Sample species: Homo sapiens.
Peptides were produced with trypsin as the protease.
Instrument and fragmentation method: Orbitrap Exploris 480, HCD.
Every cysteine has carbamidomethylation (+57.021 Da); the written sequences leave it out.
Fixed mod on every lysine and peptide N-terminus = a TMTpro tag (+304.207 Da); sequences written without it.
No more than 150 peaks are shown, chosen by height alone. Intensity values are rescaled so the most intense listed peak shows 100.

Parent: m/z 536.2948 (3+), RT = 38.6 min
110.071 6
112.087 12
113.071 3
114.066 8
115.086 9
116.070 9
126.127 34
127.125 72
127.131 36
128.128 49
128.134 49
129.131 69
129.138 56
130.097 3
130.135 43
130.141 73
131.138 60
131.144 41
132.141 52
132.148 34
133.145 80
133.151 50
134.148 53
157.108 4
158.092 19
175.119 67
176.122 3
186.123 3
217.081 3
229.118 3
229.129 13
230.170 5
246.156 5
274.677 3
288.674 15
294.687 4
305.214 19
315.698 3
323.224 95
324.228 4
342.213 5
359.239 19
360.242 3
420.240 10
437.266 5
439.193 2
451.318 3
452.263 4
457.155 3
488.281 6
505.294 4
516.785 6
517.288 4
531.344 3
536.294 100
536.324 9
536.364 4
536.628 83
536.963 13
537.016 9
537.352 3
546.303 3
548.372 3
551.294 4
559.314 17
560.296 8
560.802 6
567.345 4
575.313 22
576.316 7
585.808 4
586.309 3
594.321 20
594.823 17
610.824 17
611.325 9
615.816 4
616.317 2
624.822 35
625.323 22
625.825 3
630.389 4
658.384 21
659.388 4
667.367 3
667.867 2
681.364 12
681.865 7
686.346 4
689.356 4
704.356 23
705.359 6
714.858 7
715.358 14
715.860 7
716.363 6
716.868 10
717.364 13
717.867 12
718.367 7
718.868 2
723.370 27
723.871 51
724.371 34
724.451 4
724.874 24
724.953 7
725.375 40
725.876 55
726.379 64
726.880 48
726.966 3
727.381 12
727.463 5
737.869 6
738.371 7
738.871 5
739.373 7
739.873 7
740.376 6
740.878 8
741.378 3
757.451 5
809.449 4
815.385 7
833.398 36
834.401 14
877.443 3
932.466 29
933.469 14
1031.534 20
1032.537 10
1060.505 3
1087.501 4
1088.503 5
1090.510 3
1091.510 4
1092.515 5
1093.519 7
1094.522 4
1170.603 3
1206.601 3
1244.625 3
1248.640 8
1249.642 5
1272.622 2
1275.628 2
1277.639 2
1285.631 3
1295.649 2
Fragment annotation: 175.119 y1, 246.156 y2, 359.239 y3, 488.281 y4, 575.313 y5, 704.356 y6, 833.398 y7, 932.466 y8, 1031.534 y9, 594.321 y10^2+, 420.240 b1, 288.674 b2^2+, 452.263 b5^2+, 516.785 b6^2+, 560.296 b7^2+, 1248.640 b8, 624.822 b8^2+, 681.364 b9^2+, 157.108 y1-18, 158.092 y1-17, 229.129 y2-17, 342.213 y3-17, 686.346 y6-18, 815.385 y7-18, 1170.603 y10-17, 585.808 y10-17^2+, 559.314 b2-17, 658.384 b3-17, 757.451 b4-17, 551.294 b7-18^2+, 615.816 b8-18^2+, 536.294 precursor^3+, 217.081 internal ES, 229.118 internal VE, 112.087 imm R-17, 305.214 cleaved tag, 126.127 reporter, 127.125 reporter, 127.131 reporter, 128.128 reporter, 128.134 reporter, 129.131 reporter, 129.138 reporter, 130.135 reporter, 130.141 reporter, 131.138 reporter, 131.144 reporter, 132.141 reporter, 132.148 reporter, 133.145 reporter, 133.151 reporter, 134.148 reporter, 176.122 y1 iso1, 360.242 y3 iso1, 517.288 b6^2+ iso1, 536.628 precursor^3+ iso1, 536.963 precursor^3+ iso2, 560.802 b7^2+ iso1, 576.316 y5 iso1, 586.309 y10-17^2+ iso1, 594.823 y10^2+ iso1, 616.317 b8-18^2+ iso1, 625.323 b8^2+ iso1, 625.825 b8^2+ iso2, 659.388 b3-17 iso1, 681.865 b9^2+ iso1, 705.359 y6 iso1, 834.401 y7 iso1, 933.469 y8 iso1, 1032.537 y9 iso1, 1249.642 b8 iso1
Possible peptides:
- DRVVEESELAR | confident, 99%
PTMs: only the fixed ones | Molecular formula: C61[13C]7H116N18[15N]2O24 | Intensity explained: 67% | Bond coverage: 10 of 10 | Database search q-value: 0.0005 | Protein match: Complement component C9 (C9, P02748) | Location: 144-154 | Organism: Homo sapiens | Observed mass: 1605.863 Da